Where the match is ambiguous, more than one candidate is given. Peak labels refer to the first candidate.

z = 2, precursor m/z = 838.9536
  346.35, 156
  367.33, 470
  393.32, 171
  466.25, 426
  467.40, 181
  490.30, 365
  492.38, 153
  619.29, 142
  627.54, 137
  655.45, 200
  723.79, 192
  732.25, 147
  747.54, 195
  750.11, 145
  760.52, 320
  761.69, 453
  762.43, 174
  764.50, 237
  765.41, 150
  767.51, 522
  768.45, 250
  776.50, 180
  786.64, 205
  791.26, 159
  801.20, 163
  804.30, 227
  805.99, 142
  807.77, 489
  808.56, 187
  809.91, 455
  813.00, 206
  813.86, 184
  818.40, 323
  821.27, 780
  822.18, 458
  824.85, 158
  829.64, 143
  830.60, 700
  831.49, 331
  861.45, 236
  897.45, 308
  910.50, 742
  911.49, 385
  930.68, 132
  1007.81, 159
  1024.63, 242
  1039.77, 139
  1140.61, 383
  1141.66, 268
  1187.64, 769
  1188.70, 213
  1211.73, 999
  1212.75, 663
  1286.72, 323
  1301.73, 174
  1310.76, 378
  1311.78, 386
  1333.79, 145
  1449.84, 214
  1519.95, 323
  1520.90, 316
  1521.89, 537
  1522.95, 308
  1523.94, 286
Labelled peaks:
* 490.30 = y2
* 619.29 = y3
* 747.54 = y4
* 910.50 = y5
* 1140.61 = y7
* 1211.73 = y8
* 1310.76 = y9
* 367.33 = b1
* 466.25 = b2
* 767.51 = b5
* 930.68 = b6
* 1187.64 = b8
* 1301.73 = b9
* 467.40 = b2+i
* 768.45 = b5+i
* 911.49 = y5+i
* 1141.66 = y7+i
* 1188.70 = b8+i
* 1212.75 = y8+i
* 1311.78 = y9+i
Suggested sequence: [TMT6plex]-HVATEYQENK[TMT6plex] - 99%
Modified residues: a TMT 6/10/11-plex tag on the N-terminus and a TMT 6/10/11-plex tag on K10; Error: -0.5 ppm; Explained intensity: 41%; Backbone bonds with an ion: 8 of 9; Organism: Homo sapiens; Observed mass: 1675.893 Da

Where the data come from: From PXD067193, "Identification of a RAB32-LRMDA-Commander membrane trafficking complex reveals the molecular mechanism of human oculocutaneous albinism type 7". Sample from Homo sapiens. Conditions of this sample: material: GFP-trap pulldown from cultured cells; treatment: GFP-trap pull-down; method: TMT 10plex, high-pH fractionated, SPS-MS3, Proteome Discoverer result file. The digestion used trypsin. Fragmentation technique: CID. Fragment tolerance: 0.5 m/z.